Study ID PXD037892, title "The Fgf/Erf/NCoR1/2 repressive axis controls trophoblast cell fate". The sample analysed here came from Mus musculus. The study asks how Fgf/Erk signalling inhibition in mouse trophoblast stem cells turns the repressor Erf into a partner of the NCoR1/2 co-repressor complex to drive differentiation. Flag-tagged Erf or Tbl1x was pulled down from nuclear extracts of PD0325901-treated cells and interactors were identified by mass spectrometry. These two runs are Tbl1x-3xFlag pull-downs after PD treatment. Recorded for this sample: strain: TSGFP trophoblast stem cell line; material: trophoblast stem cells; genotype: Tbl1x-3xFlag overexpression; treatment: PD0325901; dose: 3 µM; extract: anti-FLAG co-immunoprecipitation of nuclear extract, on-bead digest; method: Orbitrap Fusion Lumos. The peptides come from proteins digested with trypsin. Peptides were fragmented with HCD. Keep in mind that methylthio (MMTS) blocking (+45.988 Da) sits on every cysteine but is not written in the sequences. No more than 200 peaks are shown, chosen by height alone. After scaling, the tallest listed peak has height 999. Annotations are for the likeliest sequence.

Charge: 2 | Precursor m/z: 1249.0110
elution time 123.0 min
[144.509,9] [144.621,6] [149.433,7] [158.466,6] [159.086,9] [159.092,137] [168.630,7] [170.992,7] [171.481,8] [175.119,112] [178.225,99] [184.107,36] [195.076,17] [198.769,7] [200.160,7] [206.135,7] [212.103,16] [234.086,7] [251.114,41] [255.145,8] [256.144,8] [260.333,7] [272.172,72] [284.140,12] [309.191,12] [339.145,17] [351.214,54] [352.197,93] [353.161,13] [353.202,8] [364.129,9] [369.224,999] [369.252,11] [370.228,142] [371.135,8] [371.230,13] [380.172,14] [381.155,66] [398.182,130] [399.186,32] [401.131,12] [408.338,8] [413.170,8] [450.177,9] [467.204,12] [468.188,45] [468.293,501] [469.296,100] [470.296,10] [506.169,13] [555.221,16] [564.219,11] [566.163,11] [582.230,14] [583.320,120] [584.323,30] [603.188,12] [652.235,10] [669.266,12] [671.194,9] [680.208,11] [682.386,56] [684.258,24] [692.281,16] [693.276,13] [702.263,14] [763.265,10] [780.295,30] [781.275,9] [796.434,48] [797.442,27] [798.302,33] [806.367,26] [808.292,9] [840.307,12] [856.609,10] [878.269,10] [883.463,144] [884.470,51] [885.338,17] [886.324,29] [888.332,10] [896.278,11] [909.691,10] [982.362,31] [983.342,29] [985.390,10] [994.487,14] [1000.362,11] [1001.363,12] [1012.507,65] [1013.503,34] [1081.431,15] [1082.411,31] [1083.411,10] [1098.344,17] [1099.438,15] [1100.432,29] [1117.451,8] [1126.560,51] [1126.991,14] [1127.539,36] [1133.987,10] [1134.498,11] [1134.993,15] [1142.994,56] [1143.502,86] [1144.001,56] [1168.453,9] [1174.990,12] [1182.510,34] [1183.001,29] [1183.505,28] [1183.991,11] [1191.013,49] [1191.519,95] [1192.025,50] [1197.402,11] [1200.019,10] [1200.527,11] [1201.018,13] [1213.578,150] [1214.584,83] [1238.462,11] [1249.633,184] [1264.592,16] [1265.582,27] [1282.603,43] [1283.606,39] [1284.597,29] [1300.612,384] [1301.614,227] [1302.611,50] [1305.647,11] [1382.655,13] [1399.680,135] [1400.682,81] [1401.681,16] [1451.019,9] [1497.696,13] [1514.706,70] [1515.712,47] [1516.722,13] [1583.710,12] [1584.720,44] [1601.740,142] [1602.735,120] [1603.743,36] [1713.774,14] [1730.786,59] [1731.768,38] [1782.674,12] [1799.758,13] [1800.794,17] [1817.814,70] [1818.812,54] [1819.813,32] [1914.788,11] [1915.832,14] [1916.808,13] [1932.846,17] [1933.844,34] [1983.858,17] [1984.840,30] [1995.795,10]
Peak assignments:
175.119 → y1 +R
272.172 → y2 +P
369.224 → y3 +P
468.293 → y4 +V
583.320 → y5 +D
682.386 → y6 +V
796.434 → y7 +N
883.463 → y8 +S
1012.507 → y9 +E
1213.578 → y11 +SN
1300.612 → y12 +S
1399.680 → y13 +V
1514.706 → y14 +D
1601.740 → y15 +S
1730.786 → y16 +E
1817.814 → y17 +S
1932.846 → y18 +D
212.103 → b2 +NP
398.182 → b3 +W
680.208 → b5 +S[Phospho]D
896.278 → b7 +SE
1098.344 → b9 +SD
1197.402 → b10 +V
255.145 → y2-NH3
351.214 → y3-H2O
352.197 → y3-NH3
994.487 → y9-H2O
1282.603 → y12-H2O
1382.655 → y13-NH3
1584.720 → y15-NH3
1800.794 → y17-NH3
1142.994 → y21-H3PO4(2+)
195.076 → b2-NH3
380.172 → b3-H2O
381.155 → b3-NH3
467.204 → b4-H3PO4
582.230 → b5-H3PO4
669.266 → b6-H3PO4
798.302 → b7-H3PO4
878.269 → b7-H2O
885.338 → b8-H3PO4
1000.362 → b9-H3PO4
1099.438 → b10-H3PO4
184.107 → a2
1200.019 → parent-H3PO4(2+)
256.144 → internal PW-CO
284.140 → internal PW
566.163 → internal PWS[Phospho]D
159.092 → immonium W
353.202 → y3-NH3 M+1
370.228 → y3 M+1
371.230 → y3 M+2
399.186 → b3 M+1
469.296 → y4 M+1
470.296 → y4 M+2
584.323 → y5 M+1
797.442 → y7 M+1
884.470 → y8 M+1
1001.363 → b9-H3PO4 M+1
1013.503 → y9 M+1
1143.502 → y21-H3PO4(2+) M+1
1144.001 → y21-H3PO4(2+) M+2
1200.527 → parent-H3PO4(2+) M+1
1201.018 → parent-H3PO4(2+) M+2
1214.584 → y11 M+1
1283.606 → y12-H2O M+1
1301.614 → y12 M+1
1302.611 → y12 M+2
1400.682 → y13 M+1
1401.681 → y13 M+2
1515.712 → y14 M+1
1516.722 → y14 M+2
1602.735 → y15 M+1
1603.743 → y15 M+2
1818.812 → y17 M+1
1819.813 → y17 M+2
1933.844 → y18 M+1
Suggested sequence: NPWS[Phospho]DSESDVSSNESNVDVPPR
Estimated confidence: 98%
Modified residues: phosphorylation on S4
Formula: C99H150N29O45P
Calculated mass: 2496.0078 Da
Precursor error: -0.1 ppm
Share of listed intensity explained: 76%
Bonds covered: 19 of 21
From protein: DNA topoisomerase 2-alpha (Top2a, Q01320)
Residues: 1288-1309
Protein's organism: Mus musculus
Measured neutral mass: 2496.007 Da